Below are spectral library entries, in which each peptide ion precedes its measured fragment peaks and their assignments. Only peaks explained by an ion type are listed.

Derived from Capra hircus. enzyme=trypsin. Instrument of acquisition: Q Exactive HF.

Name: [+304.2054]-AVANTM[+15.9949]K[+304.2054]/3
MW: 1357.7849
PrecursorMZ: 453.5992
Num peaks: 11
186.088 42 internal-AN
305.208 165 tag ion
348.252 71 a1
376.246 999 b1
447.319 106 a2
451.314 320 y1
475.315 526 b2
534.352 113 y2-CH4SO
546.351 253 b3
598.348 64 y2
660.396 125 b4
Reliability: confident, 99%

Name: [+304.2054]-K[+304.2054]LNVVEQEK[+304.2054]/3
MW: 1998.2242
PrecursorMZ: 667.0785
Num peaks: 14
101.071 71 immonium Q
305.209 234 tag ion
369.256 450 b1++
425.798 177 b2++
451.313 254 y1
482.820 999 b3++
532.355 304 b4++
580.358 118 y2
581.888 143 b5++
646.411 118 b6++
737.505 93 b1
837.461 87 y4
936.521 85 y5
964.634 90 b3
Reliability: confident, 99%

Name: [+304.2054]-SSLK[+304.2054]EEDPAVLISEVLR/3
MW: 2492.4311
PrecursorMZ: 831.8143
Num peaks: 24
169.097 64 internal-PA
175.119 214 y1
268.165 88 internal-PAV
381.250 75 internal-PAVL
387.269 83 y3
392.240 101 b1
461.262 60 b2-H2O
479.274 62 b2
564.361 54 a3
592.360 81 b3
603.351 106 y5
641.875 57 b6++
699.385 456 b7++
716.431 145 y6
783.426 158 b9++
829.515 171 y7
889.506 55 b11++
928.579 119 y8
999.620 66 y9
1095.122 68 b15-NH3++
1096.672 999 y10
1211.706 63 y11
1340.739 67 y12
1469.792 59 y13
Reliability: confident, 99%

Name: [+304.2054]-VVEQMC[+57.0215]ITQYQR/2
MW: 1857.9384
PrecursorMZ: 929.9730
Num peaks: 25
101.071 115 immonium Q
136.076 130 immonium Y
158.093 69 y1-NH3
175.119 348 y1
286.152 105 y2-NH3
305.210 250 tag ion
357.175 94 internal-VEQ
376.281 210 a1
404.277 999 b1
449.215 98 y3-NH3
475.353 69 a2
503.346 184 b2
594.305 71 y4
632.385 108 b3
695.340 171 y5
760.446 118 b4
808.435 74 y6
891.485 95 b5
968.470 178 y7
1051.523 79 b6
1099.505 156 y8
1227.554 235 y9
1338.585 79 y10-H2O
1356.602 309 y10
1455.679 566 y11
Reliability: confident, 99%

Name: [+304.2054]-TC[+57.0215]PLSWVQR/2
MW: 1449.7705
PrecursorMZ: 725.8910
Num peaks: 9
101.071 235 immonium Q
159.090 288 immonium W
175.119 999 y1
588.326 262 y4
675.363 209 y5
788.439 309 y6
863.455 246 b5
885.497 756 y7
1045.525 579 y8
Reliability: confident, 99%